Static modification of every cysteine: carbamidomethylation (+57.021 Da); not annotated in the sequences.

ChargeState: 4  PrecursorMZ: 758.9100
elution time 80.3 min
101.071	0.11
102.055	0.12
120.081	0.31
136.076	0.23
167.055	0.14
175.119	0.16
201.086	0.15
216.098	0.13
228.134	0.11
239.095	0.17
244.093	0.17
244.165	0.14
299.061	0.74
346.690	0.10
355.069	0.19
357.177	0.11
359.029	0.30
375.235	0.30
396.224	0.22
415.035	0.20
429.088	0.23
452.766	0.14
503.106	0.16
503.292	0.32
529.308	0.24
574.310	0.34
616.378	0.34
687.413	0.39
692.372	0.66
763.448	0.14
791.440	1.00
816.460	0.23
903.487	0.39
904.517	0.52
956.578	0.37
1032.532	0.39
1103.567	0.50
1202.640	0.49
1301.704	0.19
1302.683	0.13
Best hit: RTTVAYVINEASQGQLVVAESEALQSLR, probability 99%
Modified residues: none
Calculated monoisotopic mass: 3031.5938 Da
Explained intensity: 73%
From protein: Mitogen-activated protein kinase kinase kinase 5 (MAP3K5, Q99683)
Location: 90-117
Species: Homo sapiens
Neutral mass: 3031.611 Da
Stretches of unproven order: R1-A5, N9-E10, A11-L16, S26-L27
Assignments: imm Q 101.071 | imm E 102.055 | imm Y 136.076 | y1 175.119 | internal EA 201.086 | internal SQ 216.098 | internal IN 228.134 | internal NE 244.093 | b6^2 346.690 | internal INE 357.177 | y3 375.235 | b7^2 396.224 | b8^2 452.766 | y4 503.292 | b5 529.308 | b10^2 574.310 | y5 616.378 | y6 687.413 | b6 692.372 | a7 763.448 | b7 791.440 | y7 816.460 | y8 903.487 | b8 904.517 | y9 1032.532 | y10 1103.567 | y11 1202.640 | y12 1301.704

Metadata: Species: Homo sapiens. The study examines how the apoptosis signal-regulating kinase (ASK1, ASK2, ASK3) signalosome assembles and what its stoichiometry is in human cells under stress from the lipid electrophile 4-hydroxynonenal (HNE). Tagged and endogenous ASK proteins were immunoprecipitated from cells treated with HNE or ethanol vehicle, with control pull-downs and ASK1 siRNA knockdown, then analysed by targeted mass spectrometry with calibration curves. Complexes were also separated by size exclusion chromatography. The sample: tag: FLAG. Protease used: trypsin. Fragmentation by HCD.